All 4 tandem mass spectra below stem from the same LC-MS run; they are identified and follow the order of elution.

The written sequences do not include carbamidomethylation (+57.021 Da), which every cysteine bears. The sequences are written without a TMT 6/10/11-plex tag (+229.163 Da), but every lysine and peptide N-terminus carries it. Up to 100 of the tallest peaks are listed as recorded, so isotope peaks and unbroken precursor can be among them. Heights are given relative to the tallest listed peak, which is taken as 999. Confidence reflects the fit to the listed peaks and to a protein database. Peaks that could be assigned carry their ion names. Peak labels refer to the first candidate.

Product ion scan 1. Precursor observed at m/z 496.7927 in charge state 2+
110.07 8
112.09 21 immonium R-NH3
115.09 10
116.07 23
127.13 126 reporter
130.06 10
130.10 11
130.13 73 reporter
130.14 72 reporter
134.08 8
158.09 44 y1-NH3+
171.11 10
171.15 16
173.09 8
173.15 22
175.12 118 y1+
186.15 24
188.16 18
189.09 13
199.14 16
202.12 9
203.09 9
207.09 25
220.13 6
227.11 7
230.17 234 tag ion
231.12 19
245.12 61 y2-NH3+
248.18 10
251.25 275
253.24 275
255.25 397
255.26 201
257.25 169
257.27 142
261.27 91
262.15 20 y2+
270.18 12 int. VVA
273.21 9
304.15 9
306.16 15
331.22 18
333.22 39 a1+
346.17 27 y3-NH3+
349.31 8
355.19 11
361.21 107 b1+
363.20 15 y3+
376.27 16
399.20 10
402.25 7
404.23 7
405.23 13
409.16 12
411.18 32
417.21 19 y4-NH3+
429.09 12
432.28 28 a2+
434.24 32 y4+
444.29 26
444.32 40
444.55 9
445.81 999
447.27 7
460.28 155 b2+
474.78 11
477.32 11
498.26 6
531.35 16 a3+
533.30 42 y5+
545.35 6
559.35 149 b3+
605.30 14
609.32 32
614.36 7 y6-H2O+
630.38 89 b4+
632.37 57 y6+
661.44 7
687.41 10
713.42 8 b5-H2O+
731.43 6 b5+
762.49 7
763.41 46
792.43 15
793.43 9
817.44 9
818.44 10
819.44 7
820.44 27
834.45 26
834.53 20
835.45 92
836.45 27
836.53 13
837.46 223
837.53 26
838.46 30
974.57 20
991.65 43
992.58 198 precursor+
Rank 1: MVVATSR
Confidence: very strong
Intensity explained: 32%

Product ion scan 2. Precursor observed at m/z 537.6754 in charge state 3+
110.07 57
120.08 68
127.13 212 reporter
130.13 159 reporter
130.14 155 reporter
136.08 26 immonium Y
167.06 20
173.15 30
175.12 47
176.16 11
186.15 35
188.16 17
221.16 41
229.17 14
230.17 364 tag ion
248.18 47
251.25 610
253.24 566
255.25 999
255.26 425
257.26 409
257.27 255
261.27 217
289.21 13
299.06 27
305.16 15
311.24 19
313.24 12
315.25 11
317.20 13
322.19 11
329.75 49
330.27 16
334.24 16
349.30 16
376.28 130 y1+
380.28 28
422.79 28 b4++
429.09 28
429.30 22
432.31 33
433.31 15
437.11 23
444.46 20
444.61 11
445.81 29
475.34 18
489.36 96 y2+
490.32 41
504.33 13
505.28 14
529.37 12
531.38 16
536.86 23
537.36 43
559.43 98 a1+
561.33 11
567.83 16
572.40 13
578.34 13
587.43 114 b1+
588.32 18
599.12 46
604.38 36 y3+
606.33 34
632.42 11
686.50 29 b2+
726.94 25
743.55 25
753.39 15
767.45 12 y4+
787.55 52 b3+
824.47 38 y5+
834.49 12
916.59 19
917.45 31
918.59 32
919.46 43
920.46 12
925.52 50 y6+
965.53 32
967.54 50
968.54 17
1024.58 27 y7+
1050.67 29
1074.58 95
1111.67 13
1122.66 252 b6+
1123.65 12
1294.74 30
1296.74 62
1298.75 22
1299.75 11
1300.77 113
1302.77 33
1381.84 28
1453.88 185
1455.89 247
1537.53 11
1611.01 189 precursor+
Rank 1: KVTGYDLK
Confidence: strong
Intensity explained: 26%
Taxon: Cyprinodon variegatus

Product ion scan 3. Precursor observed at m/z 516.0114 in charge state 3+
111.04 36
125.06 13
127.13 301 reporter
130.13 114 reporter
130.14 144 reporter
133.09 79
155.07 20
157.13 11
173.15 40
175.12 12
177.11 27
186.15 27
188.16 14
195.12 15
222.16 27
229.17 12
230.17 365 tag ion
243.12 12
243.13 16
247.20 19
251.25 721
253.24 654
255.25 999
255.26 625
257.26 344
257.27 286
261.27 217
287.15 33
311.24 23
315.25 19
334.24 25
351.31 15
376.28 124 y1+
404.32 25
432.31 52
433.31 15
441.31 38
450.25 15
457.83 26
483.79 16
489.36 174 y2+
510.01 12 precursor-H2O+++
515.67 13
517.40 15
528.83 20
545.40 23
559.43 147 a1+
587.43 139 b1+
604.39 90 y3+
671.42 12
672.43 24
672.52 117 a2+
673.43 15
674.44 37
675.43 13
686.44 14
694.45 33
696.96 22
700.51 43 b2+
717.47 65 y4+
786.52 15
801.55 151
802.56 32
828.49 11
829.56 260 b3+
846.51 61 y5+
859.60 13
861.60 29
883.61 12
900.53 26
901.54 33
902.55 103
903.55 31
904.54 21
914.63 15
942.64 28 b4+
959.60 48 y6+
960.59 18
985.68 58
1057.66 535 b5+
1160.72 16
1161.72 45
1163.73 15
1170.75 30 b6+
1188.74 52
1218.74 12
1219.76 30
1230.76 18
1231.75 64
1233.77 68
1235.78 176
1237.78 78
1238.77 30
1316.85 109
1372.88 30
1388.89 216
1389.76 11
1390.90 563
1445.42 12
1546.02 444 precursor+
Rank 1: KLELDLK
Confidence: very strong
Intensity explained: 32%
Taxon: Cyprinodon variegatus

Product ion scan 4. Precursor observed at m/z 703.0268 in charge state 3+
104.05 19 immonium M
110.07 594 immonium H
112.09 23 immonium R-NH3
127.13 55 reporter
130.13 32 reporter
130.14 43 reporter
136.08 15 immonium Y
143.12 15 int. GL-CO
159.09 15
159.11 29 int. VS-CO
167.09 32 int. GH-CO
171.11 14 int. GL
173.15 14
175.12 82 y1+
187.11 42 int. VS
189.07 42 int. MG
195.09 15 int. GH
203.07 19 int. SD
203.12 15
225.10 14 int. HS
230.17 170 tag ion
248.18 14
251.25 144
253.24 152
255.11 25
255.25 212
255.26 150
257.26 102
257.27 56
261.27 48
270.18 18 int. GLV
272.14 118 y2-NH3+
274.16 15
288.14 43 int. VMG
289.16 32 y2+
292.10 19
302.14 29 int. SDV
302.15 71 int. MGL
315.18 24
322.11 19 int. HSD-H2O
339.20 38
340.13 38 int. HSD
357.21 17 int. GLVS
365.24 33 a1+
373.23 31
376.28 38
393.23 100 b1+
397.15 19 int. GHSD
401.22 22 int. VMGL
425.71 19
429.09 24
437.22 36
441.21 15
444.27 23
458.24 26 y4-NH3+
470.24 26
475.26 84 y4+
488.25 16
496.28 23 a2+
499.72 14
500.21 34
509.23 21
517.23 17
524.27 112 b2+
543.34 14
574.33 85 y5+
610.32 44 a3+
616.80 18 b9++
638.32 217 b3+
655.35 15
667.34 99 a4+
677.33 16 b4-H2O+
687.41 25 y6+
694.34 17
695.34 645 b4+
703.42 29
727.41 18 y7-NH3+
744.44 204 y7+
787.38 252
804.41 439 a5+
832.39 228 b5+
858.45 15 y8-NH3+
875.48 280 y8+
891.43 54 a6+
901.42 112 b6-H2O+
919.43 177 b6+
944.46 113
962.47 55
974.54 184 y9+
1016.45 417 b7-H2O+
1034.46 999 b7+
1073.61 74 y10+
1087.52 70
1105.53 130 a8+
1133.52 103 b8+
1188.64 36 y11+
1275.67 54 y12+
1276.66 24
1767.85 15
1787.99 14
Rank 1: YMNGHSDVVMGLVSVNR
Confidence: very strong
Intensity explained: 77%
Taxon: Cyprinodon variegatus

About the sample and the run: The sample originates from Cyprinodon variegatus. Conditions of this sample: run type: fraction series; material: liver; sex: male; TMT mix: 5 ethinyl estradiol 100 ng/L pools and 5 solvent control (DMSO) pools; time: 7 days exposure. Protease used: trypsin. MS/MS acquired on LTQ Orbitrap Elite.